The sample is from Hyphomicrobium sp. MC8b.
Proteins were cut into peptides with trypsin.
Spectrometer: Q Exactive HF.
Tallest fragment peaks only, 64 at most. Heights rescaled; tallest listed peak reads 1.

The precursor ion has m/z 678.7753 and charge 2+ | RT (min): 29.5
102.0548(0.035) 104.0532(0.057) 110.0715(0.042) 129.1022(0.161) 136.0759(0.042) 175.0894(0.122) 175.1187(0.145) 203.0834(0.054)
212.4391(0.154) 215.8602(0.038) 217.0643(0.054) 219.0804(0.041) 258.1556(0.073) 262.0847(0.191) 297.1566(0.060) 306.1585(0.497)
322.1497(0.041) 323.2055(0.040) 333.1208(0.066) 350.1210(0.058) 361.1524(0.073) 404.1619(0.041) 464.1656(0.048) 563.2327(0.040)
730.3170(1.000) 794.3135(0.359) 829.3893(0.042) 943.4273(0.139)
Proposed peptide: M[Oxidation]AMNVPM[Oxidation]EDMR
Certainty: 50%
Lower-ranked matches: MAM[Oxidation]NVPM[Oxidation]EDMR, probability 45%
The site of the modification is ambiguous.
Fragment annotation, assuming the first: 102.0548 Imm-E, 104.0532 Imm-M, 175.1187 y1, 219.0804 b2, 306.1585 y2, 350.1210 b3, 404.1619 y3-17, 464.1656 b4, 563.2327 b5, 730.3170 y6-64, 794.3135 y6, 829.3893 y7-64, 943.4273 y8-64